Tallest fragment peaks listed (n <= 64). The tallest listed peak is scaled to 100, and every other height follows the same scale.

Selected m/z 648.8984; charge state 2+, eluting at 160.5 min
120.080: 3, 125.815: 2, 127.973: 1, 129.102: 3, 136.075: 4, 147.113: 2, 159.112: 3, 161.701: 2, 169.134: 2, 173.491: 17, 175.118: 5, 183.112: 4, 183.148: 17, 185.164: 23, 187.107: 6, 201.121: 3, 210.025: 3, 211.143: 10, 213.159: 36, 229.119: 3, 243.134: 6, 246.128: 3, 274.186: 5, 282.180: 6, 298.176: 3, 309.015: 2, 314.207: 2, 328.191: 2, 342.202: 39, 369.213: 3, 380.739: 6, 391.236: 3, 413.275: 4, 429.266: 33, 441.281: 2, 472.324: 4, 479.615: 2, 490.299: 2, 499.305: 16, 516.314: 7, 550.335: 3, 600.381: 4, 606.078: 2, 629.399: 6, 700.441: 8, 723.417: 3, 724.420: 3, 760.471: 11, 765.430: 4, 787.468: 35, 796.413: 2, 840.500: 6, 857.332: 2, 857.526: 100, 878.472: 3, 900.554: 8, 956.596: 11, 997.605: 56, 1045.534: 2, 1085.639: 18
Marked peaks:
175.118,y1
274.186,y2
516.314,y4
629.399,y5
700.441,y6
787.468,y7
900.554,y8
997.605,y9
499.305,y9^2
187.107,b2
342.202,y6-NH3^2
490.299,y9-H2O^2
282.180,b3-H2O
159.112,a2
298.176,SIP internal
369.213,PLSA internal
Possible sequences:
#1 VSIPLSAIIEVR	very strong
Elemental formula: C59H105N15O17
Theoretical neutral mass: 1295.7813 Da
Cleavages seen: 9 of 11
Source protein: SH2B adapter protein 2 (Sh2b2, Q9JID9)
Residues: 242-253
Precursor neutral mass: 1295.782 Da
Residues the ladder does not order: V1-S2, I9-E10
Apparently also in the isolation window: VLEVPPIVYLR, charge 2, m/z 649.40; its peaks: b2 213.159, y4 550.335, y6 760.471, y7 857.526, y8 956.596, y9 1085.639

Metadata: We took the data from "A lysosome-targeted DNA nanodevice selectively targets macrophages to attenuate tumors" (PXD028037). The analysed material came from Mus musculus. Proteins were cut into peptides with trypsin. The peptide ions were fragmented by HCD; the mass spectrometer was Orbitrap Fusion Lumos.